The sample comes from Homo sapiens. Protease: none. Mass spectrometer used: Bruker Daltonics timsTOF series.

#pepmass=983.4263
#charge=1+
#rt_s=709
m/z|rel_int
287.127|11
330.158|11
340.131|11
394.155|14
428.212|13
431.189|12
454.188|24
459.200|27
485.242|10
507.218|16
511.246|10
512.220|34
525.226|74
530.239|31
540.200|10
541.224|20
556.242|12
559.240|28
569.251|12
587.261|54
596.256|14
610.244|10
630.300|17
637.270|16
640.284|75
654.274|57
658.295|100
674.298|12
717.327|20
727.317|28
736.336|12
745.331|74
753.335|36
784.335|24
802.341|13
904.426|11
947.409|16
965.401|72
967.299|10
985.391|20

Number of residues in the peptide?
Length: 10 residues.

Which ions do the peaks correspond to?
* 454.19 = y5
* 525.23 = y6
* 654.27 = y7
* 753.34 = y8
* 330.16 = b3
* 459.20 = b4
* 530.24 = b5
* 587.26 = b6
* 658.30 = b7
* 745.33 = b8
* 802.34 = b9
* 507.22 = y6-H2O
* 512.22 = b5-H2O
* 569.25 = b6-H2O
* 640.28 = b7-H2O
* 727.32 = b8-H2O
* 784.34 = b9-H2O
* 630.30 = a7
* 717.33 = a8
* 965.40 = p-H2O
* 287.13 = int AGAS

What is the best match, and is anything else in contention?
TEVEAGASGY - 99%

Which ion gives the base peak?
Ion: b7. m/z: 658.295. Corresponds to the first 7 residues (TEVEAGA), charge 1+.

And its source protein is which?
Protein AHNAK2 (AHNAK2, Q8IVF2), residues 117 to 126.

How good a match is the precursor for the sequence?
The calculated m/z equals 983.4316; accordingly, the error equals -5.4 ppm.

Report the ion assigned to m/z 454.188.
The identity of the m/z 454.188 peak is y5: the last 5 residues (GASGY), charge 1+.